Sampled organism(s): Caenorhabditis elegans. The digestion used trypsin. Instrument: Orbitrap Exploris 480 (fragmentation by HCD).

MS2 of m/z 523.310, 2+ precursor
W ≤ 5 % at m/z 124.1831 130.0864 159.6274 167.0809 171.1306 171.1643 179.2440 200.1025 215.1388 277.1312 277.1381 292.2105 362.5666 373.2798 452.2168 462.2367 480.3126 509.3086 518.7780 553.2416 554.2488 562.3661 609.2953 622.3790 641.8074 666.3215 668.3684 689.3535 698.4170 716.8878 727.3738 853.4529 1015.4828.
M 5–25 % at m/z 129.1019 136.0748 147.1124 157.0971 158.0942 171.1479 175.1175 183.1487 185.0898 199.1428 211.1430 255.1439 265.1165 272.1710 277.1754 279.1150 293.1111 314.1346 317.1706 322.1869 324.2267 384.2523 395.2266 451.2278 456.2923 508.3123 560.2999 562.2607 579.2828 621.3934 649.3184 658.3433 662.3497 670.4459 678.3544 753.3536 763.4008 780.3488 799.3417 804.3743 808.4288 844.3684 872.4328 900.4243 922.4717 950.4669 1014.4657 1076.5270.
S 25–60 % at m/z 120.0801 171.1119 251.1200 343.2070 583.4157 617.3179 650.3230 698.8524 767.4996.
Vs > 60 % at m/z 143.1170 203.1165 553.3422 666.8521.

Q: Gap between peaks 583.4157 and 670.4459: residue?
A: Measured gap 87.0302 versus residue mass 87.0320: a match to serine (S).

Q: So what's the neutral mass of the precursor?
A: Subtract 1.00728 from the m/z and multiply the result by 2: 1044.605 Da.

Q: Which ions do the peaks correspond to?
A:
y1 147.1124
y3 373.2798
y5 583.4157
y5^2+ 292.2105
y6 670.4459
y7 767.4996
y7^2+ 384.2523
b2 279.1150
y1-H2O 129.1019
y1-NH3 130.0864
a2 251.1200
imm. F 120.0801

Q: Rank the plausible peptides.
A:
1. FMPSPIIIK, 95%